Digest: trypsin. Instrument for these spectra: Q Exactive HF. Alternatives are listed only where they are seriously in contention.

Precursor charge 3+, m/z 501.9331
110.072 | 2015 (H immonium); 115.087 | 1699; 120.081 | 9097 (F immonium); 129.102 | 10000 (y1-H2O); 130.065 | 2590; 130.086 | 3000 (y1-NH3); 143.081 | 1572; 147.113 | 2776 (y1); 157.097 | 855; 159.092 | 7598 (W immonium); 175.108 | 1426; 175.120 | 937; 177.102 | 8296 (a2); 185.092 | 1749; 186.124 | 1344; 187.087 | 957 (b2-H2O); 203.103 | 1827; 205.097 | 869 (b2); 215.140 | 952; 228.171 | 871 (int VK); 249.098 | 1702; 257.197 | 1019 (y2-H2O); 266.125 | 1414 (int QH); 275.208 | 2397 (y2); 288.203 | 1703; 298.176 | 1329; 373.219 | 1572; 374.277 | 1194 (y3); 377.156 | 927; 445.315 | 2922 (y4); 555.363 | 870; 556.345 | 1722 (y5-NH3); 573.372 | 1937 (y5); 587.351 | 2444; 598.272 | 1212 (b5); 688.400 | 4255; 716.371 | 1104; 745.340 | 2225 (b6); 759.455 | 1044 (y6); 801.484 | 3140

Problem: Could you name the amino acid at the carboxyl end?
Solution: Lysine, K.

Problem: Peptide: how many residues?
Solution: The peptide is 12 residues long.

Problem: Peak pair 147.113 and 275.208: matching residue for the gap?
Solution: The residue matching the gap of 128.095 is lysine (K), residue mass 128.095.

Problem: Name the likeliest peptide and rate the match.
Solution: GFQHQFWQAVKK
Probability correct: 99%